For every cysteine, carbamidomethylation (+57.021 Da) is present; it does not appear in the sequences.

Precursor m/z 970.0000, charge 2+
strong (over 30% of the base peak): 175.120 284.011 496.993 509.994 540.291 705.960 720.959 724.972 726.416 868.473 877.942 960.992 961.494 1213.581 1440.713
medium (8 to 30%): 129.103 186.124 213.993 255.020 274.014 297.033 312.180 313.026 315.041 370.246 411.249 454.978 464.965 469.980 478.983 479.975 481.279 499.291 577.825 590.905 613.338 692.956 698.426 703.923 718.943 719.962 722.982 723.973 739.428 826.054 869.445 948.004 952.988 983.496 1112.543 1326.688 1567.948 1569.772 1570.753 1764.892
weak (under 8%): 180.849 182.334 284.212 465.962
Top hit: LAGKENITEDEAKEVHR - very high
Modifications: none
Chemical formula: C81H135N25O30
Theoretical neutral mass: 1937.9807 Da
Intensity explained: 53%
Cleavages seen: 13 of 16
Species: Homo sapiens
Ion assignments:
mz,ion
175.120,y1
186.124,internal-GK
312.180,y2
370.246,b4
411.249,y3
481.279,b5-H2O
499.291,b5
540.291,y4
613.338,b6
698.426,a7
726.416,b7
739.428,y6
868.473,y7
869.445,y15-NH3²⁺
877.942,y15²⁺
960.992,precursor-H2O²⁺
961.494,precursor-NH3²⁺
983.496,y8
1112.543,y9
1213.581,y10
1326.688,y11
1440.713,y12
1569.772,y13
1764.892,b16

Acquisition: This sample is of Homo sapiens origin. Peptides were generated by digestion with trypsin. Note that fragmentation was by HCD.